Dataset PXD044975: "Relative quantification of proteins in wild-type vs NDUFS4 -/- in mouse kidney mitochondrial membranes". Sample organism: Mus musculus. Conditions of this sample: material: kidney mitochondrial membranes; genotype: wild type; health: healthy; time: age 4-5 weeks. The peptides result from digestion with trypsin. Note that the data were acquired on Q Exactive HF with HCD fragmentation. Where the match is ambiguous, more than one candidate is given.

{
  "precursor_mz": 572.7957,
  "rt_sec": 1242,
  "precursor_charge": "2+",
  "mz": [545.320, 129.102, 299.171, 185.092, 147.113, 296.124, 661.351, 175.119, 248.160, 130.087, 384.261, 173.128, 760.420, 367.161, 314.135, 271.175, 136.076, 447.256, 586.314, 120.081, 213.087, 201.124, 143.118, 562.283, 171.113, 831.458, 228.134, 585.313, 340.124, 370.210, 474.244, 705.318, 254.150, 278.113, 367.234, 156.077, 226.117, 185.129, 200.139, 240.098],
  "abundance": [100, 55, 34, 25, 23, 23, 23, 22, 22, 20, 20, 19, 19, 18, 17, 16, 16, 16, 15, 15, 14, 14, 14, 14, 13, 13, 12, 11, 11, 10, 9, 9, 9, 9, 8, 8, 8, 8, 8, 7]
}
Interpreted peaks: y1 +K (147.11), y2 +T (248.16), y4 +AQ (447.26), y5 +D (562.28), y6 +V (661.35), y7 +V (760.42), y8 +A (831.46), b2 +DP (213.09), b3 +T (314.14), y1-H2O (129.10), y1-NH3 (130.09), b3-H2O (296.12), b4-H2O (367.16), a2 (185.09)
Likeliest peptide: DPTAVVDAQTK
Reliability: 99%
PTMs: none | Chemical formula: C48H81N13O19 | Mass error: -0.3 ppm | Cleavages seen: 8 of 10 | Taxon: Mus musculus